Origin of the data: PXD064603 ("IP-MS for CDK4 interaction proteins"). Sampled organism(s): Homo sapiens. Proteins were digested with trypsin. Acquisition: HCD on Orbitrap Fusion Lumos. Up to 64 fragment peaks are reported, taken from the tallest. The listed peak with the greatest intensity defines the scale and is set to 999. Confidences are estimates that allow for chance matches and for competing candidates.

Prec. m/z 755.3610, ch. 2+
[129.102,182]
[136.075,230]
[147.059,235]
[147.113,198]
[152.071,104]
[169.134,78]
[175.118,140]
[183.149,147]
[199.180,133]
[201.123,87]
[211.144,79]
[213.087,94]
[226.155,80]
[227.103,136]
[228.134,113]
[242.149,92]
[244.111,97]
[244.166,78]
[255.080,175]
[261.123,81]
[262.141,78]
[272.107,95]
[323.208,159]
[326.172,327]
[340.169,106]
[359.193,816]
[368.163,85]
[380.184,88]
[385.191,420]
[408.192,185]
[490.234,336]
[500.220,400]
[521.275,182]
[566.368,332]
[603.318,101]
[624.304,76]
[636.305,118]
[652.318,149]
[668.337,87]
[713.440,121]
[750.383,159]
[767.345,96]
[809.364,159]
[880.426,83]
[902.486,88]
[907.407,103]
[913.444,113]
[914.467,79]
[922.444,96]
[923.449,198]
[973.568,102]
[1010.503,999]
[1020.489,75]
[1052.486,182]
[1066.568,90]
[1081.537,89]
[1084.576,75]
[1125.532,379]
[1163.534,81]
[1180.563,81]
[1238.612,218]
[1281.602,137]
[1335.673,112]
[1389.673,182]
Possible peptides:
#1 C(pam)PLDPYFIMPDK, 90%
Mods: propionamide on C1
Molecular formula: C70H104N14O19S2
Explained intensity: 62%
Bond coverage: 11 of 11
Stretches of unproven order: none
Fragment ions: {"129.102": "y1-18", "136.075": "Imm-Y", "147.059": "a1", "147.113": "y1", "183.149": "int. PL-28", "211.144": "int. PL", "213.087": "int. DP", "244.111": "a2", "261.123": "int. PY", "262.141": "y2", "272.107": "b2", "326.172": "int. PLD", "359.193": "y3", "385.191": "b3", "408.192": "int. PYF", "490.234": "y4", "500.220": "b4", "521.275": "int. PYFI", "603.318": "y5", "652.318": "int. PYFIM", "668.337": "y11(2+)", "750.383": "y6", "907.407": "b7", "913.444": "y7", "1010.503": "y8", "1020.489": "b8", "1125.532": "y9", "1238.612": "y10", "1335.673": "y11"}